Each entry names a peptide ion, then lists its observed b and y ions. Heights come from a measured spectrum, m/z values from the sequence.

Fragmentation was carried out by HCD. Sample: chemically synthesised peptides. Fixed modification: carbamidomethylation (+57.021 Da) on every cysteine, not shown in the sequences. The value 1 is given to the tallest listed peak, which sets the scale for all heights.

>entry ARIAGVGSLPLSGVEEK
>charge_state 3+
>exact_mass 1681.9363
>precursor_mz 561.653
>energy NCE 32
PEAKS
147.113; 0.05 = y1+
276.155; 0.07 = y2+
284.682; 0.02 = b6++
356.709; 0.05 = b8++
405.198; 0.06 = y3+
429.732; 0.54 = y8++
469.288; 0.07 = b5+
486.274; 0.02 = y9++
504.266; 0.04 = y4+
561.288; 0.26 = y5+
568.357; 0.10 = b6+
625.378; 0.14 = b7+
648.320; 0.52 = y6+
712.410; 0.65 = b8+
728.406; 0.01 = y15++
761.404; 0.23 = y7+
825.494; 0.45 = b9+
858.457; 1.00 = y8+
//

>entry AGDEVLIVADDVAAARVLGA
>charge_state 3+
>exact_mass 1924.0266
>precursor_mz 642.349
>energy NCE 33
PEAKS
129.066; 0.06 = b2+
147.076; 0.21 = y2+
244.093; 0.11 = b3+
260.160; 0.04 = y3+
373.135; 0.12 = b4+
472.204; 0.28 = b5+
515.330; 0.15 = y5+
585.288; 0.47 = b6+
586.367; 0.38 = y6+
657.404; 0.73 = y7+
698.372; 0.35 = b7+
728.441; 1.00 = y8+
797.440; 0.22 = b8+
827.510; 0.13 = y9+
942.537; 0.10 = y10+
1057.564; 0.11 = y11+
1098.531; 0.12 = b11+
1128.601; 0.09 = y12+
//

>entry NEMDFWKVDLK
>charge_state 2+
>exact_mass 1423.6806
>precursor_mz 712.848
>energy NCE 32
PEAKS
147.113; 0.44 = y1+
244.093; 0.94 = b2+
260.197; 1.00 = y2+
375.133; 0.19 = b3+
375.224; 0.26 = y3+
468.271; 0.04 = y7++
474.292; 0.31 = y4+
490.160; 0.19 = b4+
525.785; 0.04 = y8++
591.305; 0.18 = y9++
602.387; 0.32 = y5+
637.229; 0.11 = b5+
655.826; 0.06 = y10++
788.466; 0.33 = y6+
823.308; 0.06 = b6+
935.535; 0.29 = y7+
1050.562; 0.42 = y8+
1165.498; 0.23 = b9+
1181.602; 0.44 = y9+
1278.582; 0.02 = b10+
1310.645; 0.01 = y10+
//

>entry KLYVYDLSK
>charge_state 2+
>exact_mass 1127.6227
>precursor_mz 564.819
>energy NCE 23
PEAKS
147.113; 0.07 = y1+
234.145; 0.08 = y2+
242.186; 0.18 = b2+
347.229; 0.20 = y3+
405.250; 0.06 = b3+
444.229; 0.02 = y7++
462.256; 0.05 = y4+
504.318; 0.06 = b4+
625.319; 0.18 = y5+
667.381; 0.02 = b5+
724.388; 0.21 = y6+
782.408; 0.20 = b6+
887.451; 1.00 = y7+
895.492; 0.07 = b7+
982.524; 0.11 = b8+
1000.535; 0.69 = y8+
//

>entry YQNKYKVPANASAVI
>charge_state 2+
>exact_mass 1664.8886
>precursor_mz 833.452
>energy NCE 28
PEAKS
231.170; 0.09 = y2+
292.129; 0.28 = b2+
406.172; 0.06 = b3+
534.267; 0.06 = b4+
639.336; 0.11 = b11++
682.852; 0.23 = b12++
687.891; 0.03 = y13++
697.330; 0.08 = b5+
718.370; 1.00 = b13++
742.409; 0.23 = y8+
767.904; 0.65 = b14++
825.425; 0.09 = b6+
841.478; 0.02 = y9+
924.494; 0.43 = b7+
969.573; 0.03 = y10+
1021.547; 0.02 = b8+
1092.584; 0.04 = b9+
1132.636; 0.05 = y11+
1206.627; 0.02 = b10+
1260.731; 0.02 = y12+
1277.664; 0.04 = b11+
1374.774; 0.04 = y13+
1435.733; 0.07 = b13+
//

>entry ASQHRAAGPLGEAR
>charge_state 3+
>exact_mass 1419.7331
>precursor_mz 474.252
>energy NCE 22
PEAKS
246.156; 0.33 = y2+
321.682; 0.33 = y6++
361.688; 0.33 = b7++
432.220; 0.33 = y4+
567.810; 1.00 = y11++
588.299; 0.67 = b12++
631.839; 0.67 = y12++
//

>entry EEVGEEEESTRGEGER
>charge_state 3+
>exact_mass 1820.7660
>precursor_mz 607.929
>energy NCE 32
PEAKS
175.119; 0.05 = y1+
259.092; 0.16 = b2+
361.183; 0.03 = y3+
446.218; 0.07 = y8++
510.739; 0.09 = y9++
575.260; 0.16 = y10++
639.781; 0.37 = y11++
704.303; 0.18 = y12++
732.813; 1.00 = y13++
782.348; 0.44 = y14++
//

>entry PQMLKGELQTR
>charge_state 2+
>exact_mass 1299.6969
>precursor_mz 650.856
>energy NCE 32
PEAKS
175.119; 0.23 = y1+
226.119; 1.00 = b2+
357.159; 0.60 = b3+
470.243; 0.26 = b4+
517.309; 0.11 = y4+
602.329; 0.31 = y10++
703.373; 1.00 = y6+
784.402; 0.06 = b7+
831.468; 0.66 = y7+
944.552; 0.51 = y8+
1075.593; 0.97 = y9+
1203.651; 0.17 = y10+
//

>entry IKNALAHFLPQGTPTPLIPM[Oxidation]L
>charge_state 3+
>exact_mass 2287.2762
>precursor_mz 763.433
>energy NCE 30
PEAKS
242.186; 0.01 = b2+
279.137; 0.12 = y2+
376.190; 1.00 = y3+
489.274; 0.01 = y4+
696.393; 0.05 = b13++
748.446; 0.02 = b7+
795.444; 0.03 = b15++
843.970; 0.02 = b16++
895.515; 0.02 = b8+
900.512; 0.05 = b17++
957.054; 0.03 = b18++
1008.599; 0.07 = b9+
1391.779; 0.03 = b13+
//

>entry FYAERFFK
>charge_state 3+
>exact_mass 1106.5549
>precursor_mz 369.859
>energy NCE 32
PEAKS
147.113; 0.45 = y1+
294.181; 0.18 = y2+
399.219; 0.42 = y6++
480.751; 0.13 = y7++
597.351; 0.19 = y4+
667.320; 0.15 = b5+
726.393; 0.62 = y5+
797.430; 1.00 = y6+
814.388; 0.13 = b6+
//

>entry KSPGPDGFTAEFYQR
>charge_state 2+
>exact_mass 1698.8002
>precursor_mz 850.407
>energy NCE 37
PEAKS
175.119; 0.28 = y1+
216.134; 0.03 = b2+
303.178; 0.09 = y2+
466.241; 0.11 = y3+
613.309; 0.30 = y4+
665.807; 0.18 = y11++
694.318; 0.08 = y12++
742.352; 0.27 = y5+
742.844; 0.40 = y13++
813.389; 0.46 = y6+
914.437; 0.82 = y7+
1061.505; 0.24 = y8+
1118.526; 1.00 = y9+
1233.553; 0.35 = y10+
1234.574; 0.10 = b12+
1330.606; 0.27 = y11+
1387.628; 0.49 = y12+
1484.680; 0.19 = y13+
1571.713; 0.08 = y14+
//

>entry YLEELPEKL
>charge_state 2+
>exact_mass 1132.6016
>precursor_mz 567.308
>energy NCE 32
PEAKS
132.102; 0.16 = y1+
260.197; 0.35 = y2+
277.155; 0.48 = b2+
406.197; 0.09 = b3+
486.292; 1.00 = y4+
535.240; 0.14 = b4+
599.376; 0.28 = y5+
728.419; 0.22 = y6+
857.461; 1.00 = y7+
970.546; 0.26 = y8+
//